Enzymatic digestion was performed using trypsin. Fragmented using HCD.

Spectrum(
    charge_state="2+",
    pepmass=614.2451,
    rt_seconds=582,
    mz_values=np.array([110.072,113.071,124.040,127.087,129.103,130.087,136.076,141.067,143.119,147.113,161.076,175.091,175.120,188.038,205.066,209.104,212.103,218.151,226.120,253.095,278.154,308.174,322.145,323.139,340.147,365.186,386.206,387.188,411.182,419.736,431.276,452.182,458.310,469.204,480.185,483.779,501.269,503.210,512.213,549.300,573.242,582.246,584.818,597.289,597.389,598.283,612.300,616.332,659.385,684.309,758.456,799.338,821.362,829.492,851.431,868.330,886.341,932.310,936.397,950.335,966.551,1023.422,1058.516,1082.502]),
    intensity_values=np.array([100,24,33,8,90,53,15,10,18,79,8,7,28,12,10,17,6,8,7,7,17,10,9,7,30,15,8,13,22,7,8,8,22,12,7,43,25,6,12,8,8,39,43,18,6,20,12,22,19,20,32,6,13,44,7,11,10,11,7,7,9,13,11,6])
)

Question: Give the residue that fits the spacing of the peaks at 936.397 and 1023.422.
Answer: Measured gap 87.025 versus residue mass 87.032: a match to serine (S).

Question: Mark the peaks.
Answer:
mz,ion
147.113,y_1 +K
278.154,y_2 +M
365.186,y_3 +S
684.309,y_6 +STM
821.362,y_7 +H
411.182,y_7^2+
936.397,y_8 +D
1023.422,y_9 +S
512.213,y_9^2+
205.066,b_2 +GM(ox)
950.335,b_9
129.103,y_1-H2O
130.087,y_1-NH3
503.210,y_9-H2O^2+
141.067,b_2-CH4SO
480.185,b_5-CH4SO
886.341,b_9-CH4SO
932.310,b_9-H2O
582.246,prec-CH4SO^2+
110.072,immonium H

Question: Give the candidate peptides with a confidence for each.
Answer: GM(ox)SDHSTMSMK
Chance of being right: 0.99
Other contenders: n/a

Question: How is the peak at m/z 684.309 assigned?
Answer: Peak at m/z 684.309, assigned y_6: the last 6 residues (STMSMK), charge 1+.

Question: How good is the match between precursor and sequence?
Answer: Taking 614.2438 as the calculated m/z, the error equals +2.2 ppm.

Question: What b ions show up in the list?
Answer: b2 and b9.